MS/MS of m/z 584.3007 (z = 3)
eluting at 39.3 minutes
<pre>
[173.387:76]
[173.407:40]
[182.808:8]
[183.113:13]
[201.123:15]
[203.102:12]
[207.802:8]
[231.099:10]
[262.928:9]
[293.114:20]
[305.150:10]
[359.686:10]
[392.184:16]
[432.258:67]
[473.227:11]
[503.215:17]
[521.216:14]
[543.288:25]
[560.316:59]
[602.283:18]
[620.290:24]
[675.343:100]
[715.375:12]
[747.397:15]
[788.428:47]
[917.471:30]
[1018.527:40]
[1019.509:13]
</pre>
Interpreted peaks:
* 432.258 = y(4)
* 560.316 = y(5)
* 675.343 = y(6)
* 788.428 = y(7)
* 917.471 = y(8)
* 1018.527 = y(9)
* 392.184 = b(3)
* 620.290 = b(5)
* 543.288 = y(5)-NH3
* 503.215 = b(4)-H2O
* 602.283 = b(5)-H2O
* 715.375 = b(6)-H2O
* 201.123 = a(2)
* 203.102 = internal TE-CO
* 231.099 = internal TE
* 293.114 = internal YE
First choice: Q[Deamidated]VYEVLTELDQGSLR (98%)
Modified residues: deamidation on Q1
Mass error: +1.0 ppm
Bonds covered: 8 of 14
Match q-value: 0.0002
Source protein: 2,3,4,5-tetrahydropyridine-2,6-dicarboxylate N-succinyltransferase (dapD, A0A0D8FWR3)
Position in protein: 27-41
Neutral mass: 1749.880 Da
Order not fixed by the main ion series: Q1-Y3, E4-V5, G12-R15

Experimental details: The origin of the sample is Ferrimicrobium acidiphilum DSM 19497. Experimental condition: run type: fraction series; strain: DSM 19497; material: cells; fraction: basic reverse phase fraction 07. Protease for the digest: trypsin. Fragmentation: HCD; instrument: Orbitrap Fusion.